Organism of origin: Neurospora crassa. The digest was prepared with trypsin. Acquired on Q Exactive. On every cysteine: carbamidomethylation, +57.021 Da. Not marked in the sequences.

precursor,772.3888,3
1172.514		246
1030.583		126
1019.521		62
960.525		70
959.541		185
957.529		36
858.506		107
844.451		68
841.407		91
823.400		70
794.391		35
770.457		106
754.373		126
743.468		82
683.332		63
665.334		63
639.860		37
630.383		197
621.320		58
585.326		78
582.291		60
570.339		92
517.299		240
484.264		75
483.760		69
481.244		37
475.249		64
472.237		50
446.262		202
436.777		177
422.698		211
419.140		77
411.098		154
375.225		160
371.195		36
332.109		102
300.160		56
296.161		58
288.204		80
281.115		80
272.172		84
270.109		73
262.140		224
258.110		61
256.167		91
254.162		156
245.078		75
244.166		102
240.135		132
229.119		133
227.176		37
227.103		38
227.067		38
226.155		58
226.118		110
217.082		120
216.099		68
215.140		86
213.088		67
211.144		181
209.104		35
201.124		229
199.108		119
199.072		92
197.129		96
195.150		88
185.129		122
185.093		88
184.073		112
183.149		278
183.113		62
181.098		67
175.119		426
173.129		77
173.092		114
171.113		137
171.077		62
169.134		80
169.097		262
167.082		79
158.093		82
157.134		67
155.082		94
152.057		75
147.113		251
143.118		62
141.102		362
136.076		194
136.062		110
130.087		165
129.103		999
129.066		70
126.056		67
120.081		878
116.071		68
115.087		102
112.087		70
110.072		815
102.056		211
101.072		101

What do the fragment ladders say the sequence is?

The precursor ion (m/z 772.3888, charge 3+) has a neutral mass of 2314.145 Da.

y-ion ladder, read starting at the C-terminus, from H2O plus a proton (19.018):
y1 147.113: +128.095 = K
y2 262.140: +115.027 = D
y3 375.225: +113.085 = L/I
y4 446.262: +71.037 = A
y5 517.299: +71.037 = A
y6 630.383: +113.084 = L/I
y7 743.468: +113.085 = L/I
y8 858.506: +115.038 = D
y9 959.541: +101.035 = T
y10 1030.583: +71.042 = A
Beyond the last y ion, up to the whole peptide (MH+): 1284.57 = a gap, left open

b series, N-terminal residue first, counted from a proton (1.007):
b2 169.097: +168.090 = a gap that may be A + P (this step gives no order)
b? 481.244: +312.147 = a gap, left open
b? 582.291: +101.047 = T
b? 683.332: +101.041 = T
b? 754.373: +71.041 = A
b? 841.407: +87.034 = S
b? 1172.514: +331.107 = a gap, left open

b 1172.514 plus y 1030.583 differs from the neutral mass plus two protons by 113.06 = L/I

Combined: {168.090}{312.147}TTAS{331.107}LATDLLAALDK. These steps give only the mass of each gap. Leu and Ile weigh the same, so both are written L.

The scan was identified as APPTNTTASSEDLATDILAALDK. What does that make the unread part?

168.090: AP, 168.090 by calculation
312.147: PTN, 312.143 by calculation
331.107: SED, 331.102 by calculation
Peptide mass: 2314.154 Da (calculated).

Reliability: 99%
Fragment annotation:
imm. E	102.056
y1-H2O	129.103
y1-NH3	130.087
a2	141.102
y1	147.113
b2	169.097
int(LAA)	256.167
y2	262.140
int(PPT)	296.161
int(SED)	332.109
int(AALD)	371.195
y3	375.225
int(SSED)	419.140
y4	446.262
b5	481.244
y5	517.299
b6	582.291
y6	630.383
b7-H2O	665.334
b7	683.332
y7	743.468
b8	754.373
b9-H2O	823.400
b9	841.407
y8	858.506
y9	959.541
y10	1030.583
b12	1172.514